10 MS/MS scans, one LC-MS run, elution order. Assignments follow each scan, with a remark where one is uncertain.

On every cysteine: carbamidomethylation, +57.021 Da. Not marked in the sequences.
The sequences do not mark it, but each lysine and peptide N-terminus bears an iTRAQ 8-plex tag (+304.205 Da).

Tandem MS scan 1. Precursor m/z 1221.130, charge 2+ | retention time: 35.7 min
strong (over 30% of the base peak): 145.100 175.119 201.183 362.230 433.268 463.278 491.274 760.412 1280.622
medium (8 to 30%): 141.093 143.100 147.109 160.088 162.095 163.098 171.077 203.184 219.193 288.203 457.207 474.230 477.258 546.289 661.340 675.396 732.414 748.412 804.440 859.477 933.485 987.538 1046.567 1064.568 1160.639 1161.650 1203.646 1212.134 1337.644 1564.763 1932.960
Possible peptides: {"GEP[Oxidation]GVVGAVGTAGPSGPSGLP[Oxidation]GER": "uncertain"}
Observed mass: 2440.245 Da
What each peak is: 171.077 internal P[Oxidation]G; 175.119 y1; 362.230 b1; 457.207 y4-NH3; 463.278 a2; 474.230 y4; 491.274 b2; 661.340 b4; 732.414 a5; 760.412 b5; 859.477 b6; 987.538 b8; 1212.134 prec-H2O^2; 1280.622 y14-H2O; 1337.644 y15-H2O; 1564.763 y18-H2O; 1932.960 y22-H2O

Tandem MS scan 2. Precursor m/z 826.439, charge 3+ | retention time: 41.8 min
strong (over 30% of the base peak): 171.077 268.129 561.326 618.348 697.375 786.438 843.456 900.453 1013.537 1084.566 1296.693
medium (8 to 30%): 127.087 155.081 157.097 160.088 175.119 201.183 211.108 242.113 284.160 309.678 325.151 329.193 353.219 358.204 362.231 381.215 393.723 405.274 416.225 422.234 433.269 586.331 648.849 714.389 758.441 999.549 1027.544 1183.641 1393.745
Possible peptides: {"GAQGPAGP[Oxidation]AGPP[Oxidation]GLIGEQGISGPR": "favoured"}
Observed mass: 2476.295 Da
What each peak is: 127.087 internal GP-CO; 155.081 internal GP; 171.077 internal GP[Oxidation]; 175.119 y1; 211.108 internal PP[Oxidation]; 242.113 internal AGP[Oxidation]; 268.129 internal GPP[Oxidation]; 284.160 internal P[Oxidation]GL; 325.151 internal GPP[Oxidation]G; 329.193 y3; 362.231 b1; 381.215 internal PP[Oxidation]GL; 405.274 a2; 416.225 y4; 433.269 b2; 561.326 b3; 586.331 y6; 618.348 b4; 648.849 y13^2; 697.375 y14^2; 714.389 y7; 758.441 a6; 786.438 b6; 843.456 b7; 900.453 y9; 999.549 a9; 1013.537 y10; 1027.544 b9; 1084.566 b10; 1183.641 y12; 1296.693 y13; 1393.745 y14

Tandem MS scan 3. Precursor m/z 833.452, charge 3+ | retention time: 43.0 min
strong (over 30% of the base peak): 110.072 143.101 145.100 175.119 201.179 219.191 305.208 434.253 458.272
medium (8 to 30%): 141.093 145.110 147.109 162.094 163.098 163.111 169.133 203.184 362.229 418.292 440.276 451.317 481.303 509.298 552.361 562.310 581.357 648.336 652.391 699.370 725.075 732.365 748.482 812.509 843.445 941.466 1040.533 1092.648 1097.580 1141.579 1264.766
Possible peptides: unassigned
Observed mass: 2497.334 Da

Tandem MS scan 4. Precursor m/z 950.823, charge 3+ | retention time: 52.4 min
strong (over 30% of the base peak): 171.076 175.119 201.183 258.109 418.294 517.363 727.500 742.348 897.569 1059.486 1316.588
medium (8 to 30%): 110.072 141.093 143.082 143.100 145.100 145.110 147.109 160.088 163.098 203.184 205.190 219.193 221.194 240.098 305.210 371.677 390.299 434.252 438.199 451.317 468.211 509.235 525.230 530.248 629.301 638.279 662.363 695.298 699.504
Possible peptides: {"IVPLP[Oxidation]GPP[Oxidation]GAEGLP[Oxidation]GSP[Oxidation]GFP[Oxidation]GPQGDR": "outside chance"}
Observed mass: 2849.447 Da
What each peak is: 143.082 internal P[Oxidation]G-CO; 171.076 internal P[Oxidation]G; 175.119 y1; 240.098 internal GAE-H2O; 258.109 internal GAE; 371.677 y7^2; 390.299 a1; 418.294 b1; 438.199 internal P[Oxidation]GPP[Oxidation]G; 468.211 internal PP[Oxidation]GAE; 509.235 internal P[Oxidation]GPP[Oxidation]GA; 517.363 b2; 525.230 internal PP[Oxidation]GAEG; 530.248 y10^2; 629.301 y6; 699.504 a4; 727.500 b4; 742.348 y7; 897.569 b6; 1059.486 y10; 1316.588 y13

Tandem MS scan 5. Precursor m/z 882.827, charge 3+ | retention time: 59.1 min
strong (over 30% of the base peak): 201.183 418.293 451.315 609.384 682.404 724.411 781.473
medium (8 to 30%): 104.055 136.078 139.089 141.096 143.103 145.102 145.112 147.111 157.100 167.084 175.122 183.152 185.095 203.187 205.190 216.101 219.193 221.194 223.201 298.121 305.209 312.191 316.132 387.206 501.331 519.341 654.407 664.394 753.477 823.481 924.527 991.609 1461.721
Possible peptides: {"ITYVPITGGTPSMVTVDGTK selected as M+1": "secure"}
Modified residues: only the fixed ones; Observed mass: 2645.459 Da (M+1 peak); Order not fixed by the main ion series: P5-I6, T7-V14, G18-T19
What each peak is: 298.121 internal PSM-H2O; 305.209 intact tag; 312.191 internal PIT; 316.132 internal PSM; 418.293 b1; 451.315 y1; 501.331 b2-H2O; 519.341 b2; 609.384 y3; 654.407 a3; 664.394 b3-H2O; 682.404 b3; 724.411 y4; 753.477 a4; 781.473 b4; 823.481 y5; 924.527 y6; 991.609 b6

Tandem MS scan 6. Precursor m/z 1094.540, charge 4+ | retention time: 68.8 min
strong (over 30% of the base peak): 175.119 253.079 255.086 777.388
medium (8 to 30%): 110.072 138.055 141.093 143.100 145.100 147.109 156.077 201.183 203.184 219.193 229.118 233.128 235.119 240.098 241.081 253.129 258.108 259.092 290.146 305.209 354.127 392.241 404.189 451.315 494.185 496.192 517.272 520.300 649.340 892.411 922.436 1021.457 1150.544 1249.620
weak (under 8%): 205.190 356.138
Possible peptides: {"SQETGDLDVGGLQETDKIIEVEEEQEDPYLNDR selected as M+3": "probable"}
Modified residues: only the fixed ones; Observed mass: 4374.131 Da (M+3 peak); Order not fixed by the main ion series: T4-D6, L7-D8, G10-Q25, P28-Y29
What each peak is: 175.119 y1; 229.118 internal DL; 240.098 internal QE-H2O; 241.081 internal EE-H2O; 258.108 internal QE; 259.092 internal EE; 290.146 y2; 392.241 b1; 404.189 y3; 517.272 y4; 520.300 b2; 649.340 b3; 777.388 y6; 892.411 y7; 922.436 b6; 1021.457 y8; 1150.544 b8; 1249.620 b9

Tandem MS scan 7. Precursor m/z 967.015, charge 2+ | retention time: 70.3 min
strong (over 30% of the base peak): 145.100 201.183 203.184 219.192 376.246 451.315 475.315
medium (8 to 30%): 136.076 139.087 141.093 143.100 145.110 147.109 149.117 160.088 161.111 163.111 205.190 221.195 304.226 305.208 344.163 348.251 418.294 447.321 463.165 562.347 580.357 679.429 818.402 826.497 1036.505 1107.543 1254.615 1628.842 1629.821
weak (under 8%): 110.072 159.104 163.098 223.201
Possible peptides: {"AVMDD[Dehydrated]FAAFVEK": "uncertain", "AVMD[Dehydrated]DFAAFVEK": "uncertain"}
Observed mass: 1932.015 Da
What each peak is, taking the likeliest candidate: 348.251 a1; 376.246 b1; 447.321 a2; 451.315 y1; 475.315 b2; 562.347 y2-H2O; 580.357 y2; 679.429 y3; 818.402 b5; 826.497 y4; 1036.505 b7; 1107.543 b8; 1254.615 b9

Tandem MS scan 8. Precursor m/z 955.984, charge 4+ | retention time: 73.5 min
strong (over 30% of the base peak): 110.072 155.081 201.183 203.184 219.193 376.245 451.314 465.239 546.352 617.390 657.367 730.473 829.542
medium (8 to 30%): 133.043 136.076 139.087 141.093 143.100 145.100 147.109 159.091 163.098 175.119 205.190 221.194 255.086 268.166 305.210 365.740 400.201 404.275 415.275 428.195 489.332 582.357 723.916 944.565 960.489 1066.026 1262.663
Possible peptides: unknown
Observed mass: 3819.907 Da

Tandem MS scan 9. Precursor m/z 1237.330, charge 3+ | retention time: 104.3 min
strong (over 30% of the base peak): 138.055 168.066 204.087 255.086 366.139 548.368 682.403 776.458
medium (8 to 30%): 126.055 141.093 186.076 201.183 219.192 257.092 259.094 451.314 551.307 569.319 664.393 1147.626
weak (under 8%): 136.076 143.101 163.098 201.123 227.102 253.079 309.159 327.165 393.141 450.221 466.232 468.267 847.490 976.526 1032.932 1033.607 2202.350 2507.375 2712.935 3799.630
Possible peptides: {"YTLPPGVDPTQVSSSLSPEGTLTVEAPMPK selected as M+3": "probable"}
Modified residues: only the fixed ones; Observed mass: 3708.968 Da (M+3 peak); Order not fixed by the main ion series: P4-D8, P9-V24, P27-M28
What each peak is: 136.076 immonium Y; 327.165 internal PTQ; 451.314 y1; 468.267 b1; 548.368 y2; 551.307 b2-H2O; 569.319 b2; 664.393 b3-H2O; 682.403 b3; 776.458 y4; 847.490 y5; 976.526 y6; 1147.626 b8

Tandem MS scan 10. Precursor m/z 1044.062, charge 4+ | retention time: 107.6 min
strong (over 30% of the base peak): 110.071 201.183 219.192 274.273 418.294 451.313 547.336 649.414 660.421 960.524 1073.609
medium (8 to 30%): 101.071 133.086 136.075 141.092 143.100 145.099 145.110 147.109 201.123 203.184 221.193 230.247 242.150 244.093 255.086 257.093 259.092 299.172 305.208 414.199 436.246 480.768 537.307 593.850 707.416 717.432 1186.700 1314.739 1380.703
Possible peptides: {"LEIGQDLIQVAVAQYADTVRPEFYFNTHPTK selected as M+1": "outside chance", "LEIGQDLIQVAVAQ[Deamidated]YADTVRPEFYFNTHPTK": "outside chance", "LEIGQDLIQVAVAQYADTVRPEFYFN[Deamidated]THPTK": "outside chance"}
Observed mass: 4172.219 Da (M+1 peak)
What each peak is, taking the likeliest candidate: 101.071 immonium Q; 110.071 immonium H; 136.075 immonium Y; 201.123 internal TV; 242.150 internal IQ; 244.093 internal QD; 299.172 internal IGQ; 305.208 intact tag; 414.199 internal IGQD; 418.294 b1; 451.313 y1; 547.336 b2; 649.414 y3; 660.421 b3; 717.432 b4; 960.524 b6; 1073.609 b7; 1186.700 b8; 1314.739 b9

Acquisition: Source organism: Homo sapiens. Cleaved with trypsin. Analysis was carried out on Q Exactive.